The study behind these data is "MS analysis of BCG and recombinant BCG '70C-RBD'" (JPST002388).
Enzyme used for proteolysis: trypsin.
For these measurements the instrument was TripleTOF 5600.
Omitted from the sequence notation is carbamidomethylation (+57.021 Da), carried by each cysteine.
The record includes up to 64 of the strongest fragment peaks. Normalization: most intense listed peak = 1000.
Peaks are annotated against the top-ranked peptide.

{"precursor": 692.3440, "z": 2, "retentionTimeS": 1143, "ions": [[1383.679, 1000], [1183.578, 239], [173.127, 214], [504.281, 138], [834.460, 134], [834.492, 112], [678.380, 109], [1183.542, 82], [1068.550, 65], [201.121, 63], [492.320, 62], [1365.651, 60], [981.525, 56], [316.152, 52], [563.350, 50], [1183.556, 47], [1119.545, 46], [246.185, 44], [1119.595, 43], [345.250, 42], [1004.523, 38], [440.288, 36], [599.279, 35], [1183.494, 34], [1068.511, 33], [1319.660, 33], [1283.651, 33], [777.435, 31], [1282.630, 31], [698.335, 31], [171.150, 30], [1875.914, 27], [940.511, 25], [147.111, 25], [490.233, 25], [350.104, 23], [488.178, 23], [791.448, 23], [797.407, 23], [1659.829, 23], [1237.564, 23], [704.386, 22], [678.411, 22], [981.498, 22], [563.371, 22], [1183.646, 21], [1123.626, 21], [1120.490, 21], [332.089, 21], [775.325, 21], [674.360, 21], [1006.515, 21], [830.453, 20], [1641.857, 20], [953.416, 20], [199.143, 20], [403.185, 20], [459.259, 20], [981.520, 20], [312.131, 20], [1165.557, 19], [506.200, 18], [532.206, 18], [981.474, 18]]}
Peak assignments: 147.111 y1+, 246.185 y2+, 345.250 y3+, 492.320 y4+, 563.350 y5+, 678.380 y6+, 777.435 y7+, 834.460 y8+, 981.498 y9+, 1068.550 y10+, 1183.556 y11+, 1282.630 y12+, 201.121 b2+, 316.152 b3+, 403.185 b4+, 1237.564 b12+, 1004.523 y10-CH4SO+, 1165.557 y11-H2O+, 532.206 b5-H2O+, 1120.490 b11-H2O+, 173.127 a2+, 1383.679 prec+, 332.089 internal DSM[Oxidation]-H2O, 350.104 internal DSM[Oxidation], 1283.651 y12+ isotope
Interpretation: TVDSM[Oxidation]GVDAFVVK, very strong
PTMs: oxidation on M5; Formula: C60H98N14O21S; Error: -1.2 ppm; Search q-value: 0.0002; Observed mass: 1382.673 Da; Stretches of unproven order: none